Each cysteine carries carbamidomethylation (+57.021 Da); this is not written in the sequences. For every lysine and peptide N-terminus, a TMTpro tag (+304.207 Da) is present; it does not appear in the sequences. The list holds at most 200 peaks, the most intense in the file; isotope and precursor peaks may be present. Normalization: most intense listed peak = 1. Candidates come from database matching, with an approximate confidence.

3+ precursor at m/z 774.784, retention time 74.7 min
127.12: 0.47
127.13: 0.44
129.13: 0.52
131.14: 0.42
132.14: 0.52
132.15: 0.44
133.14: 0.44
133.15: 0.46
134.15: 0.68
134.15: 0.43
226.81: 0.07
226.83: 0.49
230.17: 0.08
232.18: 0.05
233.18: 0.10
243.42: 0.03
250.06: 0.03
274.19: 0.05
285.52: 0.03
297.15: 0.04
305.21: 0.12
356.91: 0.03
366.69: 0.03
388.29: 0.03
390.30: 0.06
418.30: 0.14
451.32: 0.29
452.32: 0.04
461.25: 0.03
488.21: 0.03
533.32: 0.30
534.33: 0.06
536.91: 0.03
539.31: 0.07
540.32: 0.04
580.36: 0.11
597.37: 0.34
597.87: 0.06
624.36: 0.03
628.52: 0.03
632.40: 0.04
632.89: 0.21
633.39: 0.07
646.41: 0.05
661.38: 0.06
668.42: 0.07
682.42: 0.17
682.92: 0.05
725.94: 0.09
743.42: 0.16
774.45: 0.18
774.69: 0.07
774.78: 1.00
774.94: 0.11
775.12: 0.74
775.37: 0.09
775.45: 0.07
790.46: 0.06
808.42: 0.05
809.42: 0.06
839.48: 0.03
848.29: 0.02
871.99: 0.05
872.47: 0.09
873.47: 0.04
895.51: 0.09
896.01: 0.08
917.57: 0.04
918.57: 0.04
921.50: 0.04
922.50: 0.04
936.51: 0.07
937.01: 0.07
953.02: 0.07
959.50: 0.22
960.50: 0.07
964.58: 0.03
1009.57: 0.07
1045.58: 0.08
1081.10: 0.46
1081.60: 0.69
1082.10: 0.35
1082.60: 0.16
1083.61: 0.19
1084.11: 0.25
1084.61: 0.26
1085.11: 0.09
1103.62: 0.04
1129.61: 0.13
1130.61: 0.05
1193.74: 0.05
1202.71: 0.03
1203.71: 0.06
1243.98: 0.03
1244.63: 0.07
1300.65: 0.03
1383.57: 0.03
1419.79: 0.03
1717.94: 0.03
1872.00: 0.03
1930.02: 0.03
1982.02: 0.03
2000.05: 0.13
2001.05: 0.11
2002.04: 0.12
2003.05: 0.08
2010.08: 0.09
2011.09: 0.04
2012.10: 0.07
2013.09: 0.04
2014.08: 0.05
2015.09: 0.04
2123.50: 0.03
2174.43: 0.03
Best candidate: IDLKDAVSEYEK
Estimated probability: 0.99
Chemical formula: C86[13C]21H175N17[15N]6O32; Monoisotopic mass: 2321.3300 Da; Intensity explained: 63%; Cleavages seen: 11 of 11; Precursor neutral mass: 2321.330 Da
Peak assignments:
- 127.12: reporter ion
- 127.13: reporter ion
- 129.13: reporter ion
- 131.14: reporter ion
- 132.14: reporter ion
- 132.15: reporter ion
- 133.14: reporter ion
- 133.15: reporter ion
- 134.15: reporter ion
- 134.15: reporter ion
- 305.21: whole tag
- 390.30: a1
- 418.30: b1
- 451.32: y1
- 452.32: y1 isotope
- 533.32: b2
- 534.33: b2 isotope
- 580.36: y2
- 597.37: b5^2+
- 597.87: b5^2+ isotope
- 632.89: b6^2+
- 633.39: b6^2+ isotope
- 646.41: b3
- 682.42: b7^2+
- 682.92: b7^2+ isotope
- 725.94: b8^2+
- 743.42: y3
- 774.78: precursor^3+
- 775.12: precursor^3+ isotope
- 775.45: precursor^3+ 2nd isotope
- 790.46: b9^2+
- 871.99: b10^2+
- 872.47: y4
- 873.47: y4 isotope
- 895.51: y10^2+
- 896.01: y10^2+ isotope
- 936.51: b11^2+
- 937.01: b11^2+ isotope
- 953.02: y11^2+
- 959.50: y5
- 960.50: y5 isotope
- 1129.61: y7
- 1130.61: y7 isotope
- 1193.74: b5
- 1244.63: y8

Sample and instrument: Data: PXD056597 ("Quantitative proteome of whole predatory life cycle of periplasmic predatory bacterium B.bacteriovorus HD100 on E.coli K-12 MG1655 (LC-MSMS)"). The sample was prepared from Bdellovibrio bacteriovorus HD100. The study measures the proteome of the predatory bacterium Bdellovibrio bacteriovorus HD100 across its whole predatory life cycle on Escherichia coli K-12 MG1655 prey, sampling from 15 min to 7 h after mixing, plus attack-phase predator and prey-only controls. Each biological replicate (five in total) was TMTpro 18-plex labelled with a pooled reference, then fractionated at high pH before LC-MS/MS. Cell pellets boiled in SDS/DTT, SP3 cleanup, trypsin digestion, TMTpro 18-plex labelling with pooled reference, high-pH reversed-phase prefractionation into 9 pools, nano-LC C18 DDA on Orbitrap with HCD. Conditions of this sample: strain: HD100 and K-12 MG1655; material: cell pellet; genotype: wild type; medium: Ca/HEPES buffer. Enzyme: trypsin. The instrument used was Orbitrap Fusion Lumos.